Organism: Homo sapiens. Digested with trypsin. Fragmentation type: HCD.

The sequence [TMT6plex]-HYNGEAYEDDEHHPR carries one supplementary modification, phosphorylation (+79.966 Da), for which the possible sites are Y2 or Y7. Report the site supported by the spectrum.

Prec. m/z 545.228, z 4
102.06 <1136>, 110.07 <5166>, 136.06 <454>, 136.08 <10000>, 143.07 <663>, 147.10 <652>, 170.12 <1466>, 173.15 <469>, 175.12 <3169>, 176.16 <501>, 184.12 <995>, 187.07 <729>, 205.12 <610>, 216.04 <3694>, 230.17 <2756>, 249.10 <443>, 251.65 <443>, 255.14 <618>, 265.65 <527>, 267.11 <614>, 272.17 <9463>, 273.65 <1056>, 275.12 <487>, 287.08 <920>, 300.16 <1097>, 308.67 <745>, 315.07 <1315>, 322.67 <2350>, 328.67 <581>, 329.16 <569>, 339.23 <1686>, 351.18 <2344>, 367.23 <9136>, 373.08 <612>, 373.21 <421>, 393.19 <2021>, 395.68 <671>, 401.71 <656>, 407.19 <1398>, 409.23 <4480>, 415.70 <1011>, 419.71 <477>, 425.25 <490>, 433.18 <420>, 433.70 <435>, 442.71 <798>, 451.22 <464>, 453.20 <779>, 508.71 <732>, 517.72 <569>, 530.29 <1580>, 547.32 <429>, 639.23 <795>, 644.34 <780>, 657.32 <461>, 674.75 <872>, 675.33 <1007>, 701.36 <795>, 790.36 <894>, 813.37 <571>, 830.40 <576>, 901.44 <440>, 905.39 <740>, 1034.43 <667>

Localized to Y7: [TMT6plex]-HYNGEAY[Phospho]EDDEHHPR. The assignment to Y7 agrees with b3 2+ at 322.67, b4 2+ at 351.18 and b2 at 530.29, while the assignment to Y2 does not.

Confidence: 0.99
Assigned peaks: 175.12 [y1], 272.17 [y2], 409.23 [y3], 205.12 [y3 2+], 273.65 [y4 2+], 675.33 [y5], 790.36 [y6], 395.68 [y6 2+], 905.39 [y7], 453.20 [y7 2+], 1034.43 [y8], 517.72 [y8 2+], 639.23 [y9 2+], 674.75 [y10 2+], 367.23 [b1], 184.12 [b1 2+], 530.29 [b2], 265.65 [b2 2+], 644.34 [b3], 322.67 [b3 2+], 701.36 [b4], 351.18 [b4 2+], 830.40 [b5], 415.70 [b5 2+], 901.44 [b6], 451.22 [b6 2+], 255.14 [y2-NH3], 657.32 [y5-H2O], 329.16 [y5-H2O 2+], 508.71 [y8-H2O 2+], 813.37 [b5-NH3], 407.19 [b5-NH3 2+], 442.71 [b6-NH3 2+], 339.23 [a1], 187.07 [GE internal], 249.10 [EH-H2O internal], 267.11 [EH internal], 275.12 [HH internal], 287.08 [AY[Phospho]-CO internal], 315.07 [AY[Phospho] internal], 373.08 [Y[Phospho]E internal], 102.06 [imm E], 110.07 [imm H], 136.08 [imm Y], 216.04 [imm Y(ph)], 230.17 [tag ion]